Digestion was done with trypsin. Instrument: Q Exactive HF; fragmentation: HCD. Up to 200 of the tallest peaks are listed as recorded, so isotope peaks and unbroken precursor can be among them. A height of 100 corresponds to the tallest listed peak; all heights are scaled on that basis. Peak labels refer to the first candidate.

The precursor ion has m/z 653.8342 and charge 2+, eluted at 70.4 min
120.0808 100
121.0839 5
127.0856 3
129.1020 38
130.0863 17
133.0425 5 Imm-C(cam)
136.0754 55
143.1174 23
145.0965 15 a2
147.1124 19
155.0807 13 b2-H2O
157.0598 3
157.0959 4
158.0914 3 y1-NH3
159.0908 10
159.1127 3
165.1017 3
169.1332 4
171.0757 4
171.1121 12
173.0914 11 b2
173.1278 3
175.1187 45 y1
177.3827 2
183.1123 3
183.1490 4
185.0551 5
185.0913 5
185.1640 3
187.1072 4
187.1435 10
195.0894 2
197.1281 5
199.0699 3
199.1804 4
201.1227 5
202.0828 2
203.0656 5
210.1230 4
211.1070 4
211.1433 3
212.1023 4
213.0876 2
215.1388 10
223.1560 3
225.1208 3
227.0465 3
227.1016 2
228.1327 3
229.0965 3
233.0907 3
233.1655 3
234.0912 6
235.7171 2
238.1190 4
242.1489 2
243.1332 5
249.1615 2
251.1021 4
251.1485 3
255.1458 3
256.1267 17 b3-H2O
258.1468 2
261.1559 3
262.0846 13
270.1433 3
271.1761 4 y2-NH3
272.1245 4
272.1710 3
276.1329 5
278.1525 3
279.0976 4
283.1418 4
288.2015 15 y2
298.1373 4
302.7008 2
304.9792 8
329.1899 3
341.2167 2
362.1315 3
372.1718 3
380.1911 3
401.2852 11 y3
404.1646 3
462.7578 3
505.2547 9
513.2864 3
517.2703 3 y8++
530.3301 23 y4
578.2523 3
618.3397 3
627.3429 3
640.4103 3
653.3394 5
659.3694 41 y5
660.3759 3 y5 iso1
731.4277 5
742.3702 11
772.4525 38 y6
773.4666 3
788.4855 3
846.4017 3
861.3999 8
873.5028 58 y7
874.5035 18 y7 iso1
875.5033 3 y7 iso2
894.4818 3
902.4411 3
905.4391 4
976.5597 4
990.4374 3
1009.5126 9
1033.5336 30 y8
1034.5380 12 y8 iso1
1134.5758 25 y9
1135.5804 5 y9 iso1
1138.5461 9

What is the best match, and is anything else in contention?
ATTC(cam)TLEELLR
P(correct): 99%

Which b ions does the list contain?
b2.